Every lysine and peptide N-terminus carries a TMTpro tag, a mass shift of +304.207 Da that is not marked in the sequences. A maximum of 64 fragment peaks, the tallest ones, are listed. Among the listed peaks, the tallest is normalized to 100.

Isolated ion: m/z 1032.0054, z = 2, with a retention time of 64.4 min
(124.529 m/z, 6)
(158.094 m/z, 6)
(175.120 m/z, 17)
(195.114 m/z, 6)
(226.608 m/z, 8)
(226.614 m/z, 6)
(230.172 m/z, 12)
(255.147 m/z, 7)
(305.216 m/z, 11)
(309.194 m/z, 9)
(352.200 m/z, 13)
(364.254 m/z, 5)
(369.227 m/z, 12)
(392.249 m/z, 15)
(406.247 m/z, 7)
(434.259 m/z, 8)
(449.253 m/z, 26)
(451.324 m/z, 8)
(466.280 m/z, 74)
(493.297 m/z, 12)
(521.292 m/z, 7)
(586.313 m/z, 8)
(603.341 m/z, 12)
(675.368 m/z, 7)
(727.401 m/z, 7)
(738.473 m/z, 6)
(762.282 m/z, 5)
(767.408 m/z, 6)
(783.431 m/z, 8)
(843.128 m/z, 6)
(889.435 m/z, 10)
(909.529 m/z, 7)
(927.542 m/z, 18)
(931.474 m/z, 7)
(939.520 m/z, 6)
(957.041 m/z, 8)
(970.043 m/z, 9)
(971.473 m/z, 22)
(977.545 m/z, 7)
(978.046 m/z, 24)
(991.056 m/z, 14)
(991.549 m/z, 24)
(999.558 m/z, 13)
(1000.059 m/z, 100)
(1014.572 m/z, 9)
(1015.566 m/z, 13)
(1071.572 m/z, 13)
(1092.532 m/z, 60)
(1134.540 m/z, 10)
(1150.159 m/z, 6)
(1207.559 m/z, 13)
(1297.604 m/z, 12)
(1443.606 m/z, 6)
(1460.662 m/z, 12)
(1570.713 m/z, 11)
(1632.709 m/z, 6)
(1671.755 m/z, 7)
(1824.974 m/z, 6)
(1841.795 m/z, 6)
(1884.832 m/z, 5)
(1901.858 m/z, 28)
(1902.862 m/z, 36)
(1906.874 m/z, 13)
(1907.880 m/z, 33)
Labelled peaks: {"y1-NH3": 158.094, "y1": 175.120, "y2-NH3": 255.147, "whole tag": 305.216, "y3-NH3": 352.200, "a1": 364.254, "y3": 369.227, "b1": 392.249, "y4-NH3": 449.253, "y4": 466.280, "b2": 493.297, "y5-NH3": 586.313, "y5": 603.341, "b4": 727.401, "b6": 971.473, "y8": 1092.532, "b7": 1134.540, "y9": 1207.559, "b8": 1297.604, "b9": 1460.662, "y12": 1570.713, "y13": 1671.755}
Likeliest peptide: STAYEDYYYHPPPR
Assignment confidence: 99%
Modifications: only the fixed ones | Elemental formula: C90[13C]7H132N20[15N]2O28 | Monoisotopic mass: 2061.9757 Da | Precursor error: +10.0 ppm | Bonds covered: 11 of 13 | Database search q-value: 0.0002 | Source protein: Heterogeneous nuclear ribonucleoprotein Q (Hnrnpr, Q8VHM5) | Protein's organism: Mus musculus

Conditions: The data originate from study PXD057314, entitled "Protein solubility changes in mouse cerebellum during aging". Material from Mus musculus was analysed. Experimental condition: run type: fraction series; material: cerebellum; fraction: 54. Protein digestion was performed with trypsin. Instrument: Orbitrap Exploris 480; fragmentation: HCD.